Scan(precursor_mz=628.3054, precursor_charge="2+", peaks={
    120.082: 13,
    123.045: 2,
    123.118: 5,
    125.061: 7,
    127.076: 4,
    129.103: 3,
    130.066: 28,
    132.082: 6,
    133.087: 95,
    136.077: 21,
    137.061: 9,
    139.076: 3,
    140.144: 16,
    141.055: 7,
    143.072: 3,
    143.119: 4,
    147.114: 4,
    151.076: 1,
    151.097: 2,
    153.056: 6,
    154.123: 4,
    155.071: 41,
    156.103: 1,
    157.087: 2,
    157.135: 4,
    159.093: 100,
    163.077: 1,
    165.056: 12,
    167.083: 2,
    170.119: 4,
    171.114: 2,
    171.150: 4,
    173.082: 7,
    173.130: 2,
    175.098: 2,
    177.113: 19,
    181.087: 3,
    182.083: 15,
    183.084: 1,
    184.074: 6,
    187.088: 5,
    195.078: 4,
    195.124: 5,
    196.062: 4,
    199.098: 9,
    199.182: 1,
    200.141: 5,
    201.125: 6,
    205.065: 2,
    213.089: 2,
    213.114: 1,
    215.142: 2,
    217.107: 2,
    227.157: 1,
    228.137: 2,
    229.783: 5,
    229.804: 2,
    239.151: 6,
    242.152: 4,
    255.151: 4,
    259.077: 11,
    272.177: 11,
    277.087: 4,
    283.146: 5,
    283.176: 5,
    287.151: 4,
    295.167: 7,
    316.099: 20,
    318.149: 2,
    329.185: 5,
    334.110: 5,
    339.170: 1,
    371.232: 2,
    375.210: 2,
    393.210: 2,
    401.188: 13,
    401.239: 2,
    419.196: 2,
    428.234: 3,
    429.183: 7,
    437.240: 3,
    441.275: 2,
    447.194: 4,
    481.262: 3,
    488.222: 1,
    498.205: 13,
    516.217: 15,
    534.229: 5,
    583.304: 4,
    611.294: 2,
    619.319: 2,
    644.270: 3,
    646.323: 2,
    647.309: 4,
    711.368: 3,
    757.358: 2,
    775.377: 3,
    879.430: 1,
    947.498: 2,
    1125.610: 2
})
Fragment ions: 182.083 -> y1, 295.167 -> y2, 277.087 -> b2, 334.110 -> b3, 447.194 -> b4, 534.229 -> b5, 647.309 -> b6, 775.377 -> b7, 213.089 -> b2-CH4SO, 259.077 -> b2-H2O, 316.099 -> b3-H2O, 429.183 -> b4-H2O, 516.217 -> b5-H2O, 711.368 -> b7-CH4SO, 757.358 -> b7-H2O, 619.319 -> a6, 318.149 -> int M[+15.9949]GL, 329.185 -> int SLQ, 371.232 -> int GLSL, 428.234 -> int LQW, 136.077 -> imm(Y), 159.093 -> imm(W), 183.084 -> y1+i
Leading candidate: EM[+15.9949]GLSLQWLY (very strong)
Modified residues: oxidation on M2 | Molecular formula: C58H86N12O17S | Calculated monoisotopic mass: 1254.5955 Da | Precursor mass error: +0.6 ppm | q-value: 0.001 | Taxon: Homo sapiens | Precursor neutral mass: 1254.596 Da | Specificity: one end was not made by the enzyme

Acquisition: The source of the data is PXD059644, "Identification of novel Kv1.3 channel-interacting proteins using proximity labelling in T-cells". In terms of species, the sample is from Homo sapiens. Conditions of this sample: strain: Jurkat clone E6-1; material: cells; medium: RPMI-1640 with 10% FBS. enzyme=trypsin. Instrument | Q Exactive. Note that fragments of known charge are reported as if singly charged.